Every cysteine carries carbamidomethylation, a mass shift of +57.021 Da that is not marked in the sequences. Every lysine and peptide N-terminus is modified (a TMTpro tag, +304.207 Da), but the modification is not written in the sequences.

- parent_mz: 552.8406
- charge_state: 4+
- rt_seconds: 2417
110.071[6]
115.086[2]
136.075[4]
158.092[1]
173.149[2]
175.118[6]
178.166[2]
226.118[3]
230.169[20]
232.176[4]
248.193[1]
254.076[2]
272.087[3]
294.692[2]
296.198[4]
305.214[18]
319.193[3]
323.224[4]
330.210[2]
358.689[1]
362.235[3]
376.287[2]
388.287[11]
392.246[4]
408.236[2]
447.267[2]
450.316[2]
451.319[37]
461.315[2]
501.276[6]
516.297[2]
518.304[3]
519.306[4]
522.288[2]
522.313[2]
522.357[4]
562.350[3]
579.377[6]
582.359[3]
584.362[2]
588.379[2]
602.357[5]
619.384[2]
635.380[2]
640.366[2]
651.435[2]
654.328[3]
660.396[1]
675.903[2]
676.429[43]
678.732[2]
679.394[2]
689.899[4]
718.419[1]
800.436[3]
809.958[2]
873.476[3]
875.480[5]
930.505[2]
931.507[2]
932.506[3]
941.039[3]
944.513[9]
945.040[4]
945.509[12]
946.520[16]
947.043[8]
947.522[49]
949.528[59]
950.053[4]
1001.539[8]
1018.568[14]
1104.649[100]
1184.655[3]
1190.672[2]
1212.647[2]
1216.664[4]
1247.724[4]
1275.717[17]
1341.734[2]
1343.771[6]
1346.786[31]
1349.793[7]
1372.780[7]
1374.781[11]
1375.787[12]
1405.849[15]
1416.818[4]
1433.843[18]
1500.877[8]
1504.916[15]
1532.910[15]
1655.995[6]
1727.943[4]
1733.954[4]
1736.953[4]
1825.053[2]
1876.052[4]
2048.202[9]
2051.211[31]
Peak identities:
m/z 451.319: y1
m/z 579.377: y2
m/z 676.429: y3
m/z 461.315: b1
m/z 619.384: b3
m/z 1001.539: b8
m/z 501.276: b8²⁺
m/z 1433.843: b9
m/z 1532.910: b10
m/z 562.350: y2-NH3
m/z 602.357: b3-NH3
m/z 1416.818: b9-NH3
m/z 1405.849: a9
m/z 1504.916: a10
m/z 305.214: tag ion
Likeliest peptide: RSAPGGGNKVPQK, probability 0.99
Calculated mass: 2207.3320 Da | Bond coverage: 7 of 12 | Protein match: Nucleophosmin (Npm1, Q61937) | Organism: Mus musculus | Measured neutral mass: 2207.333 Da

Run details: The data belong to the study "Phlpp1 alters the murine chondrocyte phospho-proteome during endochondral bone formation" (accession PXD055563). Sample organism: Mus musculus. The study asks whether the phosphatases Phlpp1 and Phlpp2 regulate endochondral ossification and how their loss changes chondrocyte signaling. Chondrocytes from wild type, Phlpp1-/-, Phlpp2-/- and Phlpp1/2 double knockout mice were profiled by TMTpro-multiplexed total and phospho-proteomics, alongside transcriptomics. Sample details: material: chondrocytes; extract: total protein (unenriched); fraction: 03. Cleaved with trypsin. Instrument of acquisition: Orbitrap Fusion Lumos.